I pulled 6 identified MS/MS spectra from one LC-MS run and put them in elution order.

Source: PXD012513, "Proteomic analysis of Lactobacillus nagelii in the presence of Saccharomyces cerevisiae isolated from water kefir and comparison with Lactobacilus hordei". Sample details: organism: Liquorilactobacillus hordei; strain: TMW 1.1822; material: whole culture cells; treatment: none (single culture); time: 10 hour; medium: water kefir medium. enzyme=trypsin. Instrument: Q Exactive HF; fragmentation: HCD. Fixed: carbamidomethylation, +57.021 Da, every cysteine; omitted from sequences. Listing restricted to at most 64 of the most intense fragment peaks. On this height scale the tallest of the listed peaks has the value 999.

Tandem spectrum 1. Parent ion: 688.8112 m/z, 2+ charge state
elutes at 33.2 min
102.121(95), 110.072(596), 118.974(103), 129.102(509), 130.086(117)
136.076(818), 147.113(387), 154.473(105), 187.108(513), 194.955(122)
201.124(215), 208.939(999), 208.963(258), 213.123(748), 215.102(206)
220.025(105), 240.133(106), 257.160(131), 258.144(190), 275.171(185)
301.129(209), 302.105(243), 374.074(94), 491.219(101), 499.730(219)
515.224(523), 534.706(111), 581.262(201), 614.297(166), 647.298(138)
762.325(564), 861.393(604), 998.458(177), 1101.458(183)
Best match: DVYHVDENEQK with an M+1 precursor (almost certain, 99%)
What each peak is: 110.072 [immonium H], 129.102 [y1-H2O+], 130.086 [y1-NH3+], 136.076 [immonium Y], 147.113 [y1+], 187.108 [a2+], 215.102 [b2+], 257.160 [y2-H2O+], 258.144 [y2-NH3+], 275.171 [y2+], 301.129 [YH internal], 491.219 [y8-NH3++], 499.730 [y8++], 515.224 [b4+], 581.262 [y9++], 614.297 [b5+], 647.298 [y5+], 762.325 [y6+], 861.393 [y7+], 998.458 [y8+], 1101.458 [b9+]

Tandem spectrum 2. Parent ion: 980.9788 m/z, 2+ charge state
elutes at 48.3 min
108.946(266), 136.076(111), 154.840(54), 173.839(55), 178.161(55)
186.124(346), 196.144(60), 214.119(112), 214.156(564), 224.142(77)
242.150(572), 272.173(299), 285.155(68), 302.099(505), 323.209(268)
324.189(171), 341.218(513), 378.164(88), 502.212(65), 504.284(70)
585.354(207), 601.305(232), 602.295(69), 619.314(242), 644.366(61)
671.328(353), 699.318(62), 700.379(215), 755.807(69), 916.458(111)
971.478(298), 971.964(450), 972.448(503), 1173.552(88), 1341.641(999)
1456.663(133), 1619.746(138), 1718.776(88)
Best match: QIVYDPAQETDDANKPR with an M+1 precursor (almost certain, 99%)
What each peak is: 136.076 [immonium Y], 214.156 [a2+], 224.142 [b2-H2O+], 242.150 [b2+], 272.173 [y2+], 302.099 [DDA internal], 323.209 [b3-H2O+], 324.189 [b3-NH3+], 341.218 [b3+], 378.164 [VYD internal], 504.284 [b4+], 585.354 [y5+], 601.305 [b5-H2O+], 619.314 [b5+], 671.328 [y12++], 700.379 [y6+], 916.458 [y8+], 971.478 [p-H2O++], 971.964 [p-NH3++], 1173.552 [y10+], 1341.641 [y12+], 1456.663 [y13+], 1619.746 [y14+], 1718.776 [y15+]

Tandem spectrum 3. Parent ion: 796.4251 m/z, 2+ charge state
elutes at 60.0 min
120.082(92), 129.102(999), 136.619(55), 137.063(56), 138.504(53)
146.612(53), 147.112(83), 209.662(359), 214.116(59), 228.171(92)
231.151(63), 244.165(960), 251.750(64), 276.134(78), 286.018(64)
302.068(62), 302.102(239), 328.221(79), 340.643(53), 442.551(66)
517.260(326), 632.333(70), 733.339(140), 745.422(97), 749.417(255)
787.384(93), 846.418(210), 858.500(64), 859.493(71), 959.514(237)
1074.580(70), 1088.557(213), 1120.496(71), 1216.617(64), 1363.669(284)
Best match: KVFQEIITN[+0.9840]GSEPK with an M+1 precursor (highly likely, 90%)
What each peak is: 120.082 [immonium F], 129.102 [y1-H2O+], 147.112 [y1+], 228.171 [b2+], 244.165 [y2+], 276.134 [FQ internal], 328.221 [IIT internal], 517.260 [y5+], 632.333 [b5+], 733.339 [y7+], 745.422 [b6+], 846.418 [y8+], 858.500 [b7+], 959.514 [y9+], 1074.580 [b9+], 1088.557 [y10+], 1216.617 [y11+], 1363.669 [y12+]

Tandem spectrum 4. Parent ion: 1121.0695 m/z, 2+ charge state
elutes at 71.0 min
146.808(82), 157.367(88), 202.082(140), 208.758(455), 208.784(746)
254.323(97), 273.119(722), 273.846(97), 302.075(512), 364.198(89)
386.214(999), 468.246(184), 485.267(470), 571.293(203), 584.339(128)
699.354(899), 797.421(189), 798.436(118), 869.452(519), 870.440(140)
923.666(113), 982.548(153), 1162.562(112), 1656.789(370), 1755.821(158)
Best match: SNAIVVTNDDQTLGIGAGQPNR with an M+1 precursor (highly likely, 90%)
What each peak is: 202.082 [b2+], 273.119 [b3+], 386.214 [y3+], 468.246 [b5-NH3+], 485.267 [b5+], 571.293 [y5+], 584.339 [b6+], 699.354 [y7+], 869.452 [y9+], 982.548 [y10+], 1656.789 [y16+]

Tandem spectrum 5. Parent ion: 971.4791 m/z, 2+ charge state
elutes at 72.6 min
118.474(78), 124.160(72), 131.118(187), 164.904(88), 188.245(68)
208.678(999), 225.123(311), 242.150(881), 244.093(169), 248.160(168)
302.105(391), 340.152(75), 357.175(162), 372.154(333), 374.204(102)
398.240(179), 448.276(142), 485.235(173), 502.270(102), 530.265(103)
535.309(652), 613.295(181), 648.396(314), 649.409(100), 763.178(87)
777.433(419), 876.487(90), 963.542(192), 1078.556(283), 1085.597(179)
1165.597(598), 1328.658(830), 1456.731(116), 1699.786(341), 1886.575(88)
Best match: LQDQQYSDSVEISSLTK with an M+1 precursor (almost certain, 99%)
What each peak is: 225.123 [b2-NH3+], 242.150 [b2+], 244.093 [QD internal], 248.160 [y2+], 340.152 [b3-NH3+], 357.175 [b3+], 372.154 [QDQ internal], 448.276 [y4+], 485.235 [b4+], 535.309 [y5+], 613.295 [b5+], 648.396 [y6+], 777.433 [y7+], 963.542 [y9+], 1078.556 [y10+], 1165.597 [y11+], 1328.658 [y12+], 1456.731 [y13+], 1699.786 [y15+]

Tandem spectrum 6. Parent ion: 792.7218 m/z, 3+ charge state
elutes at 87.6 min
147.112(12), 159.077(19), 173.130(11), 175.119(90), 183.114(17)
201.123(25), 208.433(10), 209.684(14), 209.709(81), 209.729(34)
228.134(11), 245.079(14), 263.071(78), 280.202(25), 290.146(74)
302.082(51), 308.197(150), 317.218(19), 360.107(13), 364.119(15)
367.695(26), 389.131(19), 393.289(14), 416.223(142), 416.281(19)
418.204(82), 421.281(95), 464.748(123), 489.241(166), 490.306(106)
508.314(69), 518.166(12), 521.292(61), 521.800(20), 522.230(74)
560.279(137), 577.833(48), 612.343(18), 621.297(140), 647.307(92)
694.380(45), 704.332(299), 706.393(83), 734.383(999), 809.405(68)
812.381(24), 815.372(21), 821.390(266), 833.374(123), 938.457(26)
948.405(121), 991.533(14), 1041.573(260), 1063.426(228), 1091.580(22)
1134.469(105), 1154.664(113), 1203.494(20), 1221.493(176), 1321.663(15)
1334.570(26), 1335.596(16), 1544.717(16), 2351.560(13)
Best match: RSYDVLPPLLSADDEGSAAQDR with an M+1 precursor (almost certain, 99%)
What each peak is: 159.077 [SA internal], 173.130 [LS-CO internal], 175.119 [y1+], 183.114 [LS-H2O internal], 201.123 [LS internal], 290.146 [y2+], 308.197 [LPP internal], 367.695 [b6++], 389.131 [SADD internal], 416.223 [b7++], 418.204 [y3+], 421.281 [LPPL internal], 464.748 [b8++], 489.241 [y4+], 508.314 [PPLLS internal], 521.292 [b9++], 522.230 [b4+], 560.279 [y5+], 577.833 [b10++], 612.343 [b11-H2O++], 621.297 [b5+], 647.307 [y6+], 704.332 [y7+], 734.383 [b6+], 812.381 [y16-H2O++], 815.372 [y8-H2O+], 821.390 [y16++], 833.374 [y8+], 948.405 [y9+], 1041.573 [b9+], 1063.426 [y10+], 1134.469 [y11+], 1154.664 [b10+], 1203.494 [y12-H2O+], 1221.493 [y12+], 1334.570 [y13+], 1544.717 [y15+]